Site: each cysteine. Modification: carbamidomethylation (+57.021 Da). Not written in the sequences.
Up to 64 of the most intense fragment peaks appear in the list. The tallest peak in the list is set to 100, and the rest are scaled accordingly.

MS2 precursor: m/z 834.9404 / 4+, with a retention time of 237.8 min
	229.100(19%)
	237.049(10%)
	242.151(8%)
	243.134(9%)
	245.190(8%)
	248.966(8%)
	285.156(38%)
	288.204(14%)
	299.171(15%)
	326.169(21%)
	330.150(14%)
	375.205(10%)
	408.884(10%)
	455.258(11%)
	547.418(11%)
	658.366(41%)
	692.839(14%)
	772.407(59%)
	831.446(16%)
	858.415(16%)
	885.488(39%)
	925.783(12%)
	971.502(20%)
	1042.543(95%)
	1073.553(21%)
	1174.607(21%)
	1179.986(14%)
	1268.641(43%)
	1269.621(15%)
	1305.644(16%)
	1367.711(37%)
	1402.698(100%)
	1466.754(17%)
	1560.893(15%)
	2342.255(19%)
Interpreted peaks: 288.20 -> y(2) +IR; 658.37 -> y(6); 772.41 -> y(7) +N; 885.49 -> y(8) +I; 1073.55 -> y(10) +GM; 1174.61 -> y(11) +T; 1305.64 -> y(12) +M; 1402.70 -> y(13) +P; 858.42 -> b(7); 971.50 -> b(8) +I; 1042.54 -> b(9) +A; 1268.64 -> b(11) +PE; 1367.71 -> b(12) +V; 692.84 -> y(13)-18^2; 229.10 -> int PM; 243.13 -> int LE; 285.16 -> int VGQ; 299.17 -> int QVA; 330.15 -> int PMT
Proposed sequence: LLEYMAHIAPEVVGQVAIPMTGMINGNQAIR
Confidence: 90%
Close rivals: none close
Precursor error: +4.0 ppm
Intensity explained: 76%
Cleavages seen: 13 of 30
Source protein: Bcl-2-like protein 15 (BCL2L15, Q5TBC7)
Position in protein: 119-149
Protein's organism: Homo sapiens
Measured neutral mass: 3335.732 Da
Order taken from the database: L1-H7, P10-E11, V13-I18, G22-M23, G26-A29, I30-R31

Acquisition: The sample analysed here came from Homo sapiens. Sample conditions: material: colon mucosa biopsy; clinical group: rheumatoid arthritis, gastrointestinal healthy; method: label-free LC-MS/MS, Q Exactive Plus, positive DDA. Protein digestion was performed with trypsin. Fragmentation = HCD.